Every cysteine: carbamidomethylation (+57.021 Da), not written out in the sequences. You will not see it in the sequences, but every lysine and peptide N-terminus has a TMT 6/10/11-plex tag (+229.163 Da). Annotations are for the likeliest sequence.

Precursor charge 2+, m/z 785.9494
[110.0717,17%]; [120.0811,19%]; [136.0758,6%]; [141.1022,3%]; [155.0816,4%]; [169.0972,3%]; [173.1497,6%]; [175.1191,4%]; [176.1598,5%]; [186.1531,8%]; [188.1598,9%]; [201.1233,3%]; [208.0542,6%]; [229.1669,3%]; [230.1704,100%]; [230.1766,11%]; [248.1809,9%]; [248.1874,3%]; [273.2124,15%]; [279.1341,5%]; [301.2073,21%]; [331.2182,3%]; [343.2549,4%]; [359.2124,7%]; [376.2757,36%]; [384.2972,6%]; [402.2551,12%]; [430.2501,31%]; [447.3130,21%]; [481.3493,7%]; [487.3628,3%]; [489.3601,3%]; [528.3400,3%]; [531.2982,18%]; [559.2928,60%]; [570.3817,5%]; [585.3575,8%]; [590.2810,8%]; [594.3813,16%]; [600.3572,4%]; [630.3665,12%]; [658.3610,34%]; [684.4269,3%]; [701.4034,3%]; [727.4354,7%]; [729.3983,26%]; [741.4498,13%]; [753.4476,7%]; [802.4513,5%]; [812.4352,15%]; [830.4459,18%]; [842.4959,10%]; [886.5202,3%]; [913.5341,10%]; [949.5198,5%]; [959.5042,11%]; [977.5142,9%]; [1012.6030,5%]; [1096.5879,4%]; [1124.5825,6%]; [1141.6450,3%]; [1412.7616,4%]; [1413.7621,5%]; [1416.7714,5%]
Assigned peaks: y(1) = 376.2757, y(2) = 447.3130, y(3) = 594.3813, y(4) = 741.4498, y(5) = 842.4959, y(6) = 913.5341, y(7) = 1012.6030, y(8) = 1141.6450, b(1) = 301.2073, b(2) = 430.2501, b(3) = 559.2928, b(4) = 658.3610, b(5) = 729.3983, b(6) = 830.4459, b(7) = 977.5142, b(8) = 1124.5825, b(6)-H2O = 812.4352, b(7)-H2O = 959.5042, a(1) = 273.2124, a(2) = 402.2551, a(3) = 531.2982, a(4) = 630.3665, a(5) = 701.4034, a(6) = 802.4513, a(7) = 949.5198, a(8) = 1096.5879, immonium F = 120.0811, cleaved tag = 230.1704
Suggested sequence: AEEVATFFAK
Confidence: 0.99
Mods: only the fixed ones
Chemical formula: C68[13C]8H117N13[15N]2O20
Cleavages seen: 9 of 9
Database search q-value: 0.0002
Residues the ladder does not order: none

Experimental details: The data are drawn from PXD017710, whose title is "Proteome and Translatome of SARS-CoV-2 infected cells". Sampled organism(s): Homo sapiens. The sample: run type: fraction series; material: cells; fraction: 5. Cleaved with trypsin. Instrument and fragmentation method: Q Exactive HF, HCD.